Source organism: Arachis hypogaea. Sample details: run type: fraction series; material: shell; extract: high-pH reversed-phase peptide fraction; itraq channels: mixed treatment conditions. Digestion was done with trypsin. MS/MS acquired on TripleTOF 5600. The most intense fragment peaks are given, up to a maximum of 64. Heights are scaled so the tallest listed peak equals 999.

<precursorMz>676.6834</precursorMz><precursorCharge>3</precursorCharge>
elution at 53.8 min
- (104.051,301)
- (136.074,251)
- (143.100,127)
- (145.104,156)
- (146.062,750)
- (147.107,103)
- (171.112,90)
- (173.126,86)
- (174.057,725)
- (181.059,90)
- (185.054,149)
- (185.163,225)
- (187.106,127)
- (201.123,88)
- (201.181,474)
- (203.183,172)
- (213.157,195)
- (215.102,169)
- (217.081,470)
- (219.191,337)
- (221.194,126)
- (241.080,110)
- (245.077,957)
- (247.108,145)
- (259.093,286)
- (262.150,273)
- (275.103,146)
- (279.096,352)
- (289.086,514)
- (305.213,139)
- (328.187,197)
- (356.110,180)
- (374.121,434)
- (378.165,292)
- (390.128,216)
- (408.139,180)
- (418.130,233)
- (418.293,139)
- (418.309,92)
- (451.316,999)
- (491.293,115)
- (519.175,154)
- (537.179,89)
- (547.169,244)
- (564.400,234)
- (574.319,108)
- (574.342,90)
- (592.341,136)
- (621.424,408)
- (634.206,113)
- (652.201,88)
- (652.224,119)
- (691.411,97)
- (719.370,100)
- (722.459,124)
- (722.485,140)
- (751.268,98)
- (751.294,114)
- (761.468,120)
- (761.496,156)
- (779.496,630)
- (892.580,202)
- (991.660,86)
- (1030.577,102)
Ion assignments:
y1	451.316
y2	564.400
y3	621.424
y4	722.459
y5	779.496
y6	892.580
y7	991.660
b1	174.057
b2	289.086
b3	418.130
b4	547.169
y5-H2O	761.496
a1	146.062
a3	390.128
a4	519.175
int. LG	171.112
int. DV	215.102
int. DE-CO	217.081
int. EE-H2O	241.080
int. DE	245.077
int. EE	259.093
int. YD	279.096
int. DVI	328.187
int. DEE-H2O	356.110
int. DEE	374.121
int. YDV	378.165
int. EYD	408.139
int. DEEY	537.179
imm M	104.051
imm Y	136.074
whole tag	305.213
Peptide call: [+42.0106]-MDEEYDVIVLGTGLK[+304.2054] - firm
Modifications: acetylation on the N-terminus and an iTRAQ 8-plex tag on K15
Chemical formula: C83[13C]7H146N19[15N]O30S
Precursor mass error: -7.7 ppm
Bond coverage: 11 of 14
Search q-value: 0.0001
Precursor neutral mass: 2027.028 Da
Residues whose order the peaks leave open: Y5-I8